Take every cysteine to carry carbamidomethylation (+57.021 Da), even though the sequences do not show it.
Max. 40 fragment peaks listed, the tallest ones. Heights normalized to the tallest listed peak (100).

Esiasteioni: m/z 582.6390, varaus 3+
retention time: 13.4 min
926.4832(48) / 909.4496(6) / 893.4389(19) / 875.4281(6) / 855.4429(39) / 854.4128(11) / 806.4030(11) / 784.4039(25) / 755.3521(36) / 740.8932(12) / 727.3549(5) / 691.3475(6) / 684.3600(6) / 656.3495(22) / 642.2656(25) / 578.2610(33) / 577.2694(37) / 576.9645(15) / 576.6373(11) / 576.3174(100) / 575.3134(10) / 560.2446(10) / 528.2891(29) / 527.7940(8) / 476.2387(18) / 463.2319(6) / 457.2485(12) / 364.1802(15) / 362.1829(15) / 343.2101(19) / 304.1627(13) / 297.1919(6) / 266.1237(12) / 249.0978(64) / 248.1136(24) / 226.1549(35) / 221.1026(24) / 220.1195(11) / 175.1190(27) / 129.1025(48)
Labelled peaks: y1 at 175.1190, PK internal at 226.1549, b2-H2O at 248.1136, b2-NH3 at 249.0978, b2 at 266.1237, PKA internal at 297.1919, y3 at 343.2101, b3-NH3 at 362.1829, y4 at 457.2485, b4-NH3 at 463.2319, y10++ at 527.7940, y5 at 528.2891, y11++ at 576.3174, prec-H2O+++ at 576.6373, prec-NH3+++ at 576.9645, b5-H2O at 577.2694, b5-NH3 at 578.2610, y6 at 656.3495, y13++ at 684.3600, y14++ at 740.8932, y7 at 784.4039, y8 at 855.4429, y9-NH3 at 909.4496, y9 at 926.4832
Proposed sequence: QHLTDPKAAQQANPAR (secure)
Modified residues: none
Formula: C73H120N26O24
Mass error: -1.0 ppm
Matched intensity: 70%
Taxon: Frankia alni
Another precursor seems to contribute: TM[Oxidation]GHAGAIVSGSSGTAQAK (3+), giving y6 at 575.3134, b7 at 642.2656, b8 at 755.3521, y9 at 806.4030

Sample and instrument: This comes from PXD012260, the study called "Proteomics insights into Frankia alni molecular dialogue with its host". Source organism: Frankia alni ACN14a. The sample: strain: ACN14a. Digestion of the proteins employed trypsin. Spectra from Q Exactive.